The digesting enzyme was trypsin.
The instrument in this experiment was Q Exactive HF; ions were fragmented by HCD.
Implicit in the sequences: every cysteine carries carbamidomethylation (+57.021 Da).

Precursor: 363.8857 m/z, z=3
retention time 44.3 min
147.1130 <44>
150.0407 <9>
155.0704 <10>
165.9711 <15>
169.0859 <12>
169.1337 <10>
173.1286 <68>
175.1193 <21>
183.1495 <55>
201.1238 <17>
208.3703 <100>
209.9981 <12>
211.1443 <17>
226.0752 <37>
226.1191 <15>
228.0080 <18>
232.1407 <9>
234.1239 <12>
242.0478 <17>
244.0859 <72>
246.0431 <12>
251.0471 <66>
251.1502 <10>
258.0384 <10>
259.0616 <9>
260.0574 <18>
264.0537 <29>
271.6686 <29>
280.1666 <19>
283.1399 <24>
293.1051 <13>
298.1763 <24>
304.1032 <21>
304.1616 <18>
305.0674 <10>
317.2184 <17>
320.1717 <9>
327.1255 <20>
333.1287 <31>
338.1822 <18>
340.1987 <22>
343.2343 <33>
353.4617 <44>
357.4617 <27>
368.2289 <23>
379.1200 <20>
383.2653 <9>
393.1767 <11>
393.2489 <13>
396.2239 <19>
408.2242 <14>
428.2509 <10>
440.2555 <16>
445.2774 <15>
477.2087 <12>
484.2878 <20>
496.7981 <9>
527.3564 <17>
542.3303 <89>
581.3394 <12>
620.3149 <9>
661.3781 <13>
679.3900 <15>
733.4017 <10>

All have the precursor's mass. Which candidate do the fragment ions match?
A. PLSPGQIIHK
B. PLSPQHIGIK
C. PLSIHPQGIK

C. Match counts for b and y ions: 5 for A, 6 for B and 11 for C.

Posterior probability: 99%
Fragment assignments: y5 at 542.3303, a2 at 183.1495, y1 at 147.1130, y5 2+ at 271.6686, int. PQG at 283.1399, b3 at 298.1763, y6 2+ at 340.1987, b3-H2O at 280.1666, int. PQGI at 396.2239, int. SIH at 338.1822, y3 at 317.2184, b2 at 211.1443, y8 2+ at 440.2555, y6 at 679.3900, y4 at 445.2774, b4-H2O at 393.2489, y4-NH3 at 428.2509, int. SIH-H2O at 320.1717, y9 2+ at 496.7981